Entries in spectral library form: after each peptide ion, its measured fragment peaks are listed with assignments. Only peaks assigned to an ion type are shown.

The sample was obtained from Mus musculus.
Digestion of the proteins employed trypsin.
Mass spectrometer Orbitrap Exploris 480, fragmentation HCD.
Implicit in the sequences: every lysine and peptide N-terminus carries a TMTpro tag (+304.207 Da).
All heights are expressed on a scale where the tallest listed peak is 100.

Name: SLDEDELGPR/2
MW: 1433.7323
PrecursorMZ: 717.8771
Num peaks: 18
158.09 13 y1-NH3
175.12 40 y1
255.15 24 y2-NH3
272.17 9 y2
305.22 8 intact tag
312.17 40 y3-NH3
329.19 12 y3
392.25 9 b1
442.28 51 y4
571.32 100 y5
620.36 29 b3
686.35 17 y6
749.40 8 b4
815.39 68 y7
864.43 33 b5
930.42 14 y8
965.48 9 a6
993.48 21 b6
P(correct): 0.99

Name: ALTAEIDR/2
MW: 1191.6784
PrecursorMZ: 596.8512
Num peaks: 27
157.11 2 y1-H2O
158.09 7 y1-NH3
175.12 100 y1
268.17 1 int(LTA-H2O)
273.12 14 y2-NH3
286.18 3 int(LTA)
290.15 7 y2
302.14 4 int(TAE)
305.22 7 intact tag
348.26 4 a1
376.25 14 b1
386.21 6 y3-NH3
403.23 21 y3
415.22 2 int(LTAE)
489.34 14 b2
532.28 3 y4
572.38 5 b3-H2O
590.39 11 b3
603.31 6 y5
643.41 2 b4-H2O
661.42 15 b4
704.36 4 y6
762.47 2 a5
790.47 29 b5
817.45 11 y7
903.55 3 b6
1018.58 8 b7
P(correct): 0.99

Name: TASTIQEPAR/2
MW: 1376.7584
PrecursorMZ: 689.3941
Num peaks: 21
158.09 13 y1-NH3
175.12 56 y1
246.16 7 y2
305.22 9 intact tag
325.20 7 y3-H2O
326.18 45 y3-NH3
343.21 100 y3
406.27 22 b1
472.25 8 y4
477.30 6 b2
564.34 8 b3
582.31 7 y5-H2O
600.31 8 y5
647.37 9 b4-H2O
665.38 26 b4
713.40 10 y6
778.47 20 b5
901.48 10 y8
906.53 16 b6
972.52 24 y9
1035.57 19 b7
P(correct): 0.99

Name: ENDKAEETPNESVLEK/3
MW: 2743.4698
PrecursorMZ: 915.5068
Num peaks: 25
199.11 9 int(TP)
305.22 35 intact tag
434.26 23 b1
451.32 100 y1
580.37 74 y2
583.84 20 b5++
648.36 21 b6++
663.33 40 b3
693.45 83 y3
712.89 52 b7++
754.41 12 b8-H2O++
754.91 13 b8-H2O++ iso1
763.41 51 b8++
792.52 26 y4
868.96 19 b10++
879.55 33 y5
909.83 28 prec-NH3+++
933.48 11 b11++
1008.60 15 y6
1095.64 11 b4
1219.70 30 y8
1220.70 41 y8 iso1
1424.76 15 b7
1525.82 16 b8
1578.83 12 y11
P(correct): 0.99